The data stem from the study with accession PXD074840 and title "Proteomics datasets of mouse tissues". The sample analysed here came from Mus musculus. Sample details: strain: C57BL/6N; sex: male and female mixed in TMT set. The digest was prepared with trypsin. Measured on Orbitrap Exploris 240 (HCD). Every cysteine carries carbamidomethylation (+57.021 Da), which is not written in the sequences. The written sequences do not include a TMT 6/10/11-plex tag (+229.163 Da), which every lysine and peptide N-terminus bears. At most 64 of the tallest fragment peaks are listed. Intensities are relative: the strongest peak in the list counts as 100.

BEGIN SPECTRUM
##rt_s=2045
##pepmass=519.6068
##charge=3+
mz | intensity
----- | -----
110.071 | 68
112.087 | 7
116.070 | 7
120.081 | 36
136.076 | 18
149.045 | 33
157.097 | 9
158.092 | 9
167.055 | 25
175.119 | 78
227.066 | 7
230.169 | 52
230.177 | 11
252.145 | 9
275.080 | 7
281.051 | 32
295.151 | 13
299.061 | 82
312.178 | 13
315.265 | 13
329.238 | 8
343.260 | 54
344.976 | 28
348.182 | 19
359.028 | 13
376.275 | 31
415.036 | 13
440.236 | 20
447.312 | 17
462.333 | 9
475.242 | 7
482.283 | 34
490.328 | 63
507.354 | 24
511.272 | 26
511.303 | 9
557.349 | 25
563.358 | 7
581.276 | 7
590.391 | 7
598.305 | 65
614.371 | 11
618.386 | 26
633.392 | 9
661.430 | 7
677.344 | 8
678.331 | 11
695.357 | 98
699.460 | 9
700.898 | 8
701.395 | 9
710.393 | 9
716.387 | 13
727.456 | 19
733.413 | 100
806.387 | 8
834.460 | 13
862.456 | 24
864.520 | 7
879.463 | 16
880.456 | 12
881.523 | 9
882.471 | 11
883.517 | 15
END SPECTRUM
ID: LFQDEPSAQHR
Certainty: 0.99
Mods: only the fixed ones
Chemical formula: C65[13C]4H106N19[15N]O21
Error: +2.6 ppm
Bond coverage: 9 of 10
From protein: Kallikrein 1-related peptidase b22 (Klk1b22, P15948)
Location: 80-90
Measured neutral mass: 1555.799 Da
Annotation:
- 733.413: b4
- 695.357: y6
- 175.119: y1
- 110.071: immonium H
- 598.305: y5
- 490.328: b2
- 230.169: cleaved tag
- 120.081: immonium F
- 618.386: b3
- 511.272: y4
- 862.456: b5
- 440.236: y3
- 348.182: y6 2+
- 295.151: y2-NH3
- 312.178: y2
- 834.460: a5
- 716.387: b4-NH3
- 678.331: y6-NH3
- 158.092: y1-NH3
- 462.333: a2
- 806.387: y7-H2O
- 677.344: y6-H2O
- 581.276: y5-NH3
- 112.087: immonium R-NH3
- 590.391: a3